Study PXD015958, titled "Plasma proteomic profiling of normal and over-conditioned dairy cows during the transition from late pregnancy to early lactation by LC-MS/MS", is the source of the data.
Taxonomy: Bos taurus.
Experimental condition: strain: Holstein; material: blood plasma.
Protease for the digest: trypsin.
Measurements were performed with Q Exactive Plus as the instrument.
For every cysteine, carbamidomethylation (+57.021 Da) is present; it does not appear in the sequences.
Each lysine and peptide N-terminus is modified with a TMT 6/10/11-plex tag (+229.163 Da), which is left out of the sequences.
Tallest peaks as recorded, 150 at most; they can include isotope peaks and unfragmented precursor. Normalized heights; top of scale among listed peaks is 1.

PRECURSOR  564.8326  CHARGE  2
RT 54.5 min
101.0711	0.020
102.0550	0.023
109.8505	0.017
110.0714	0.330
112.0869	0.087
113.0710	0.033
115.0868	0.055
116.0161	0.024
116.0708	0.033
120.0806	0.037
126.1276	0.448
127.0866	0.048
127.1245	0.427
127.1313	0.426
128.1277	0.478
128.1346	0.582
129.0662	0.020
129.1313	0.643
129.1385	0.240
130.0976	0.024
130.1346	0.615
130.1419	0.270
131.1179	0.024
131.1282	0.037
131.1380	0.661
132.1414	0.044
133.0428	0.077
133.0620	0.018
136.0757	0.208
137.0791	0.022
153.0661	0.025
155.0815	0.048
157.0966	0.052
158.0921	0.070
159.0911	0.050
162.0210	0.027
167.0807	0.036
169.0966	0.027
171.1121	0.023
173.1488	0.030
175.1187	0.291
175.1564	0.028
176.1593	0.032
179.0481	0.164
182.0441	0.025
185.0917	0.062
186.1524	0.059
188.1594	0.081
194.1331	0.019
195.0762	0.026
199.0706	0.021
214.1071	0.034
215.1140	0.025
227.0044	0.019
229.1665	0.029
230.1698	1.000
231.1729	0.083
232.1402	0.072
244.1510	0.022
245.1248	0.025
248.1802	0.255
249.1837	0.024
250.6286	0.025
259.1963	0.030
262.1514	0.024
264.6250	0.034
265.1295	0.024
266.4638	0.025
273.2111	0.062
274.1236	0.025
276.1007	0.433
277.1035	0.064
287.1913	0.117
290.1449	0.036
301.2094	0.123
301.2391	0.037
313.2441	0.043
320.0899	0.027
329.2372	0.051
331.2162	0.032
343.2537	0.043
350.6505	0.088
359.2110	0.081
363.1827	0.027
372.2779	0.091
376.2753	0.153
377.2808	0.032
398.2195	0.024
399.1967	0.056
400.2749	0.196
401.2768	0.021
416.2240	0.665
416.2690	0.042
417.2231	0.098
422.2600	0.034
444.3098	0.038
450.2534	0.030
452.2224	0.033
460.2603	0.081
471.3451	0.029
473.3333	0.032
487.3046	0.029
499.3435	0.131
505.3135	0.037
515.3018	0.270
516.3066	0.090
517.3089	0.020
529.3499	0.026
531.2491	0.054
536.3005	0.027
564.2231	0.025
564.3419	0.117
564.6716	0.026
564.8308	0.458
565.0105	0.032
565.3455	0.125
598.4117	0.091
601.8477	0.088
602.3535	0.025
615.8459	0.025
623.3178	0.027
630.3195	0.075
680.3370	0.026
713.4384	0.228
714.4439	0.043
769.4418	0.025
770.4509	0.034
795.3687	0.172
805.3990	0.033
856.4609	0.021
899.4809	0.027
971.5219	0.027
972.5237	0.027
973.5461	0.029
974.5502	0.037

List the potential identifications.
- GLVVN[Deamidated]GPSR 99%

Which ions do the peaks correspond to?
immonium R-NH3 (112.0869) | reporter (126.1276) | reporter (127.1245) | reporter (127.1313) | reporter (128.1277) | reporter (128.1346) | reporter (129.1313) | reporter (129.1385) | reporter (130.1346) | reporter (130.1419) | reporter (131.1380) | reporter isotope (132.1414) | y1-NH3 (158.0921) | y1 (175.1187) | cleaved tag (230.1698) | cleaved tag isotope (231.1729) | y2-NH3 (245.1248) | a1 (259.1963) | y2 (262.1514) | b1 (287.1913) | a2 (372.2779) | y4-NH3 (399.1967) | b2 (400.2749) | b2 isotope (401.2768) | y4 (416.2240) | y4 isotope (417.2231) | a3 (471.3451) | b3 (499.3435) | y5 (531.2491) | precursor^2+ (564.8308) | b4 (598.4117) | y6 (630.3195) | b5 (713.4384) | b5 isotope (714.4439)

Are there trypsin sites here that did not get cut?
No.

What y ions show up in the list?
y1, y2, y4, y5 and y6.